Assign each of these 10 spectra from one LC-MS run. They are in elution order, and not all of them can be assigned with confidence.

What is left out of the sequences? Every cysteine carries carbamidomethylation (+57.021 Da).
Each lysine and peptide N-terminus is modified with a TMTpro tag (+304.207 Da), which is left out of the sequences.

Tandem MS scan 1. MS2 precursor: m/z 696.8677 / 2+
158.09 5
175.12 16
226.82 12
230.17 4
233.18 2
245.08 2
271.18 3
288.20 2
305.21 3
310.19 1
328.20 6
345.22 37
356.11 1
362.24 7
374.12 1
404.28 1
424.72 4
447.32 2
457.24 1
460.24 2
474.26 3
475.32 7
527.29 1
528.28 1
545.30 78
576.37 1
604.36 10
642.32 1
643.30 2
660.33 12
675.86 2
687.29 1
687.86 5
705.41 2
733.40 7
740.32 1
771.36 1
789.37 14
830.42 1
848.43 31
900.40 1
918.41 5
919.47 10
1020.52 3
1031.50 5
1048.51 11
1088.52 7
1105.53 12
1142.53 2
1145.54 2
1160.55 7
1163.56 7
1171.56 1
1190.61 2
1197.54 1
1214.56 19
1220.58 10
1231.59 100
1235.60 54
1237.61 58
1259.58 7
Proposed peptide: GLEEDAEGLR - high
Elemental formula: C52[13C]7H98N14[15N]2O22
Matched intensity: 50%
Residues whose order the peaks leave open: none
Peak identities:
* 158.09 = y1-NH3
* 175.12 = y1
* 245.08 = internal-ED
* 271.18 = y2-NH3
* 288.20 = y2
* 305.21 = tag ion
* 328.20 = y3-NH3
* 345.22 = y3
* 356.11 = internal-EED-H2O
* 362.24 = b1
* 374.12 = internal-EED
* 447.32 = a2
* 457.24 = y4-NH3
* 474.26 = y4
* 475.32 = b2
* 527.29 = y5-H2O
* 528.28 = y5-NH3
* 545.30 = y5
* 576.37 = a3
* 604.36 = b3
* 642.32 = y6-H2O
* 643.30 = y6-NH3
* 660.33 = y6
* 687.86 = parent-H2O++
* 705.41 = a4
* 733.40 = b4
* 771.36 = y7-H2O
* 789.37 = y7
* 830.42 = b5-H2O
* 848.43 = b5
* 900.40 = y8-H2O
* 918.41 = y8
* 919.47 = b6
* 1020.52 = a7
* 1031.50 = y9
* 1048.51 = b7
* 1105.53 = b8

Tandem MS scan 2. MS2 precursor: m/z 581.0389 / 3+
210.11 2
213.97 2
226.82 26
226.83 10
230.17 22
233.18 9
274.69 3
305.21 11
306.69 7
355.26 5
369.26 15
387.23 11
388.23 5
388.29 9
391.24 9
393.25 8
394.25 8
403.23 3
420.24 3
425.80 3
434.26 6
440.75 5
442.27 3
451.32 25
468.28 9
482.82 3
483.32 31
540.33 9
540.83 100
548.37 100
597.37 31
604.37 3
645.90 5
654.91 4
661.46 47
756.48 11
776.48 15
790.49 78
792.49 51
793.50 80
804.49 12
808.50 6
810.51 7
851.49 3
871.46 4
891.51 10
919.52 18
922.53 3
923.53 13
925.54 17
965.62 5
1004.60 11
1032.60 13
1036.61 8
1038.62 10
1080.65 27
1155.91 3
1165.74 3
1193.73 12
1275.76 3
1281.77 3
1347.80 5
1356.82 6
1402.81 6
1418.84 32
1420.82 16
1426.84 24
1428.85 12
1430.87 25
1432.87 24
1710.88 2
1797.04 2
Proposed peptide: KLDDLPK - high
Elemental formula: C61[13C]21H140N12[15N]6O21
Matched intensity: 40%
Residues whose order the peaks leave open: none
Peak identities:
* 274.69 = y2++
* 305.21 = tag ion
* 369.26 = b1++
* 425.80 = b2++
* 451.32 = y1
* 483.32 = b3++
* 540.83 = b4++
* 548.37 = y2
* 597.37 = b5++
* 645.90 = b6++
* 661.46 = y3
* 776.48 = y4
* 891.51 = y5
* 965.62 = b3
* 1004.60 = y6
* 1080.65 = b4
* 1165.74 = a5
* 1193.73 = b5

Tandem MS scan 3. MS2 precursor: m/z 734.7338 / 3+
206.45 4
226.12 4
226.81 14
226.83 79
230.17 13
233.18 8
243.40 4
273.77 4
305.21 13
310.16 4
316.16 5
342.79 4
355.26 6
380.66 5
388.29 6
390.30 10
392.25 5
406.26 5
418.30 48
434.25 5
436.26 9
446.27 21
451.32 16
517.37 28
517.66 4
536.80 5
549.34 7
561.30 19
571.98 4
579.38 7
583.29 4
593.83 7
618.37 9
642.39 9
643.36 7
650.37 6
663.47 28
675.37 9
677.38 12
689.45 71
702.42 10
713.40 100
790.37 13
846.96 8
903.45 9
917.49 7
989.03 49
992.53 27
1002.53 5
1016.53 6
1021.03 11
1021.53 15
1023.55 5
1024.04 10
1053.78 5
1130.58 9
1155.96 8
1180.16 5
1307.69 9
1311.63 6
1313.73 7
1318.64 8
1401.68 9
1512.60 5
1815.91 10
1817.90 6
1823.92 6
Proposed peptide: KM[Oxidation]GMNIINDDITGR - medium; KMGM[Oxidation]NIINDDITGR - very low
The doubt is over which residue is modified.
Peak identities (first sequence):
* 305.21 = tag ion
* 316.16 = y3-NH3
* 446.27 = y4
* 536.80 = b4++
* 561.30 = y5
* 593.83 = b5++
* 650.37 = b6++
* 713.40 = parent-CH4SO+++
* 790.37 = y7
* 903.45 = y8
* 1016.53 = y9
* 1130.58 = y10
* 1318.64 = y12
* 1401.68 = y13-CH4SO

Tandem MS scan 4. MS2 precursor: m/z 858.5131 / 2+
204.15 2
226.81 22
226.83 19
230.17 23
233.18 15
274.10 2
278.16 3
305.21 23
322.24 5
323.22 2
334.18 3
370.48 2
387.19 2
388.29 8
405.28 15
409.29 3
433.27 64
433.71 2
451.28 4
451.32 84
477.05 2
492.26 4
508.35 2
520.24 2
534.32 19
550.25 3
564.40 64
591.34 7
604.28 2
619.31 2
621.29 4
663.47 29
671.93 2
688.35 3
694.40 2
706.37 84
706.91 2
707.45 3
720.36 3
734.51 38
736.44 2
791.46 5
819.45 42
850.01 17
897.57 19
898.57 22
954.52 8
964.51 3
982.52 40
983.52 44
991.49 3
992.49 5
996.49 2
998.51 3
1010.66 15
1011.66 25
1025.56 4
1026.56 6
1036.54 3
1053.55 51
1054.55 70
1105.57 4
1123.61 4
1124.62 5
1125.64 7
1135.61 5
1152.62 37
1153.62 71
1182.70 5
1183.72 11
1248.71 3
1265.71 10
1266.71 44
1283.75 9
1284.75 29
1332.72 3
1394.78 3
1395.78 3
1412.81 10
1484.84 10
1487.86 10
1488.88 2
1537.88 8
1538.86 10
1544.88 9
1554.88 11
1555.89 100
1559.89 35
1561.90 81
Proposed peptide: QTGDLYAVLK - high
Elemental formula: C66[13C]14H132N14[15N]4O22
Matched intensity: 50%
Residues whose order the peaks leave open: none
Peak identities:
* 274.10 = internal-TGD
* 305.21 = tag ion
* 334.18 = internal-YAV
* 387.19 = internal-TGDL
* 405.28 = a1
* 433.27 = b1
* 451.32 = y1
* 534.32 = b2
* 564.40 = y2
* 591.34 = b3
* 663.47 = y3
* 688.35 = b4-H2O
* 706.37 = b4
* 734.51 = y4
* 791.46 = a5
* 819.45 = b5
* 850.01 = parent-NH3++
* 897.57 = y5
* 954.52 = a6
* 964.51 = b6-H2O
* 982.52 = b6
* 983.52 = b6 13C
* 1010.66 = y6
* 1025.56 = a7
* 1053.55 = b7
* 1124.62 = a8
* 1125.64 = a8 13C
* 1152.62 = b8
* 1182.70 = y8
* 1265.71 = b9
* 1283.75 = y9

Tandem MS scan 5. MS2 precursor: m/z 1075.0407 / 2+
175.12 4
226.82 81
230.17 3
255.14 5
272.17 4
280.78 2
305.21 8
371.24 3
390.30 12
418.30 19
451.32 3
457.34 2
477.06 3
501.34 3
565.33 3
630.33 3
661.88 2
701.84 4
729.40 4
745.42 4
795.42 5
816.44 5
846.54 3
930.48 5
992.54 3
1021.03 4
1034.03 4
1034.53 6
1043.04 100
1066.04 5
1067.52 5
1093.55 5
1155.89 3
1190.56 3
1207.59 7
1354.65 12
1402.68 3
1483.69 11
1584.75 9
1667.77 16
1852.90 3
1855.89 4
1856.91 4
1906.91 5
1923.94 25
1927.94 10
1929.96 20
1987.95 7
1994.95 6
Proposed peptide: LM[Oxidation]TEFNYNSVMQVPR - high
Elemental formula: C88[13C]7H150N22[15N]2O28S2
Matched intensity: 51%
Residues whose order the peaks leave open: M11-Q12
Peak identities:
* 175.12 = y1
* 255.14 = y2-NH3
* 272.17 = y2
* 305.21 = tag ion
* 371.24 = y3
* 390.30 = a1
* 418.30 = b1
* 565.33 = b2
* 630.33 = y5
* 729.40 = y6
* 795.42 = b4
* 816.44 = y7
* 930.48 = y8
* 992.54 = b6-CH4SO
* 1043.04 = parent-CH4SO++
* 1066.04 = parent-H2O++
* 1093.55 = y9
* 1190.56 = y10-NH3
* 1207.59 = y10
* 1354.65 = y11
* 1402.68 = b9-H2O
* 1483.69 = y12
* 1584.75 = y13

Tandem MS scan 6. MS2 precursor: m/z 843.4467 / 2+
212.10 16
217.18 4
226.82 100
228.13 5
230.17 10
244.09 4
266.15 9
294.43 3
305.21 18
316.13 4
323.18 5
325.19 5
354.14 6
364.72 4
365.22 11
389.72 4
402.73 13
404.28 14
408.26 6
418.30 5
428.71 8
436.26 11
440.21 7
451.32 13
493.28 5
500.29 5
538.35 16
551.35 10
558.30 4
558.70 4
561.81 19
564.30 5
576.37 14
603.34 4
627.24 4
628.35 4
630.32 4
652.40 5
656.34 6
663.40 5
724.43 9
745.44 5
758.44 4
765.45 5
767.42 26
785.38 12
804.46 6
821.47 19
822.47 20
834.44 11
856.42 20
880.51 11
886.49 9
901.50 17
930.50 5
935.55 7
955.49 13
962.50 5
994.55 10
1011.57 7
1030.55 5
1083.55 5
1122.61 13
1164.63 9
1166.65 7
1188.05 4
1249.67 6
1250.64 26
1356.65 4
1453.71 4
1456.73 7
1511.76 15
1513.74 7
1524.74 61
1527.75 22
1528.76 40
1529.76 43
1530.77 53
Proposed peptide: MGYEAVQSLLDR - high
Elemental formula: C67[13C]7H121N17[15N]2O23S
Matched intensity: 19%
Residues whose order the peaks leave open: S8-D11
Peak identities:
* 305.21 = tag ion
* 408.26 = a1
* 436.26 = b1
* 493.28 = b2
* 603.34 = y5
* 628.35 = a3
* 656.34 = b3
* 785.38 = b4
* 834.44 = parent-H2O++
* 856.42 = b5
* 901.50 = y8
* 955.49 = b6
* 1030.55 = y9
* 1083.55 = b7
* 1250.64 = y11
* 1511.76 = b11
Likely co-fragmented peptide: VTASTGLAAGDIPNLDWSK (3+, m/z 842.13): y1 451.32, y2 538.35, b3 576.37, b4 663.40, y3 724.43, b6 821.47

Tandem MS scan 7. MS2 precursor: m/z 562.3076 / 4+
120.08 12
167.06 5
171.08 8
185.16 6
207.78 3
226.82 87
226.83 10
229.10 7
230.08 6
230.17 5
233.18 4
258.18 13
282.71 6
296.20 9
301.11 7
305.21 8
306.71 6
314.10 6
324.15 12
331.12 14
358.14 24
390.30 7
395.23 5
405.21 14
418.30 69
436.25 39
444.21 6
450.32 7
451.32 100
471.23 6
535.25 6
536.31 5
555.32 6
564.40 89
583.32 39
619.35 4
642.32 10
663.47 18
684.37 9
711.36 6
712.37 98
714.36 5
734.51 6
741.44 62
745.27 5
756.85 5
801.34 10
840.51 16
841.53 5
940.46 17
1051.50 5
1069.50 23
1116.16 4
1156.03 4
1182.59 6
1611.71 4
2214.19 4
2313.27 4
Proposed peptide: MFEPMELTNDAVIK - high
Elemental formula: C88[13C]14H166N18[15N]4O29S2
Matched intensity: 56%
Residues whose order the peaks leave open: P4-M5, T8-D10
Peak identities:
* 120.08 = F immonium
* 229.10 = internal-PM
* 230.08 = internal-ND
* 282.71 = y2++
* 301.11 = internal-NDA
* 305.21 = tag ion
* 331.12 = internal-TND
* 358.14 = internal-EPM
* 436.25 = b1
* 444.21 = internal-LTND
* 451.32 = y1
* 471.23 = internal-PMEL
* 555.32 = a2
* 564.40 = y2
* 583.32 = b2
* 663.47 = y3
* 684.37 = a3
* 712.37 = b3
* 734.51 = y4
* 940.46 = b5
* 1051.50 = b6-H2O
* 1069.50 = b6
* 1182.59 = b7

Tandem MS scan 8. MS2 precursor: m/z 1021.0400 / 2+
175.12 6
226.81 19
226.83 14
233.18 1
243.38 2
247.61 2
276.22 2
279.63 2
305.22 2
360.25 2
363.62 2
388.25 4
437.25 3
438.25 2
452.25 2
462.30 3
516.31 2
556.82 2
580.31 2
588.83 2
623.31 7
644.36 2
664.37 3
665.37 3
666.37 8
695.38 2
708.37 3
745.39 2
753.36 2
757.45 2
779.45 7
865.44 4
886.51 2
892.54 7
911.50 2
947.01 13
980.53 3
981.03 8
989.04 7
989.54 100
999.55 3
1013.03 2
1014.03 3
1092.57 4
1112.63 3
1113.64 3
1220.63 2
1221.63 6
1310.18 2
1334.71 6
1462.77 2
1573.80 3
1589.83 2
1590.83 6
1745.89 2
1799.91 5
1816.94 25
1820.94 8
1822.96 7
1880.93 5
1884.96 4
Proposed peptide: M[Oxidation]QQLQNIIETAFER - fairly high
Elemental formula: C82[13C]7H146N22[15N]2O28S
Matched intensity: 17%
Residues whose order the peaks leave open: N6-I7, I8-E9, T10-A11, F12-E13
Peak identities:
* 175.12 = y1
* 452.25 = b1
* 516.31 = b2-CH4SO
* 580.31 = b2
* 623.31 = y5
* 644.36 = b3-CH4SO
* 708.37 = b3
* 757.45 = b4-CH4SO
* 865.44 = y7
* 989.04 = parent-CH4SO++
* 999.55 = b6-CH4SO
* 1092.57 = y9
* 1112.63 = b7-CH4SO
* 1113.64 = b7-CH4SO 13C
* 1220.63 = y10
* 1573.80 = b11-NH3
* 1589.83 = y13
* 1590.83 = b11

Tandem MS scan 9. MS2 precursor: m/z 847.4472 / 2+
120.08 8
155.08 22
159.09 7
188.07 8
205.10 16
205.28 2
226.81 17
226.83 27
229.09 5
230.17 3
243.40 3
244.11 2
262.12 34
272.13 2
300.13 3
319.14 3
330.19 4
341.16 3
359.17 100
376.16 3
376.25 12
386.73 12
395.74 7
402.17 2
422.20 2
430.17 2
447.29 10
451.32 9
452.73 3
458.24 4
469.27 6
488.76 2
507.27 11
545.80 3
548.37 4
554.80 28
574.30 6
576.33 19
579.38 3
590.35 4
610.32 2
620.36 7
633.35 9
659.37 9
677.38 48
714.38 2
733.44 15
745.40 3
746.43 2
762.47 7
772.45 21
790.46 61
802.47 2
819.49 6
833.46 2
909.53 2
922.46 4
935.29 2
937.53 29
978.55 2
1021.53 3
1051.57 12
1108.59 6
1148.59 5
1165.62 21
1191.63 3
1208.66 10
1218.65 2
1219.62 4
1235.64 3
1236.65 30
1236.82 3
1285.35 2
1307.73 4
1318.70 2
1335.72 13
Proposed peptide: AAETIFNGGAVPGW - high
Elemental formula: C72[13C]7H117N17[15N]2O22
Matched intensity: 69%
Residues whose order the peaks leave open: none
Peak identities:
* 120.08 = F immonium
* 155.08 = internal-PG
* 159.09 = W immonium
* 205.10 = y1
* 229.09 = internal-NGG
* 244.11 = y2-H2O
* 262.12 = y2
* 300.13 = internal-NGGA
* 319.14 = internal-FNG
* 341.16 = y3-H2O
* 359.17 = y3
* 376.16 = internal-FNGG
* 376.25 = b1
* 447.29 = b2
* 458.24 = y4
* 576.33 = b3
* 659.37 = b4-H2O
* 677.38 = b4
* 762.47 = a5
* 772.45 = b5-H2O
* 790.46 = b5
* 909.53 = a6
* 937.53 = b6
* 1051.57 = b7
* 1108.59 = b8
* 1148.59 = b9-NH3
* 1165.62 = b9
* 1208.66 = a10
* 1218.65 = b10-H2O
* 1219.62 = b10-NH3
* 1236.65 = b10
* 1307.73 = a11
* 1318.70 = b11-NH3
* 1335.72 = b11

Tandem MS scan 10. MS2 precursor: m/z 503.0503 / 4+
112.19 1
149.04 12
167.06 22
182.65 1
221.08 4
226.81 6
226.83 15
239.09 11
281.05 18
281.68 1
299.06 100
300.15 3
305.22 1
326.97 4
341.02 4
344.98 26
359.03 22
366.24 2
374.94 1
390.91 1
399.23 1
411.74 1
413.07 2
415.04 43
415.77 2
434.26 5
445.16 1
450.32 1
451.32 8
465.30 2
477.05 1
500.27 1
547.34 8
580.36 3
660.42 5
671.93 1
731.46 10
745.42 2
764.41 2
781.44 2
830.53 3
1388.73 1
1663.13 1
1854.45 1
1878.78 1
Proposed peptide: EILAVVEAVSNEK - fairly high
Elemental formula: C77[13C]14H155N17[15N]4O28
Matched intensity: 14%
Residues whose order the peaks leave open: V6-V9, S10-N11
Peak identities:
* 281.68 = y2-H2O++
* 305.22 = tag ion
* 434.26 = b1
* 451.32 = y1
* 547.34 = b2
* 580.36 = y2
* 660.42 = b3
* 731.46 = b4
* 764.41 = y4-NH3
* 781.44 = y4
* 830.53 = b5

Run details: The protease used was trypsin. MS instrument: Orbitrap Fusion Lumos.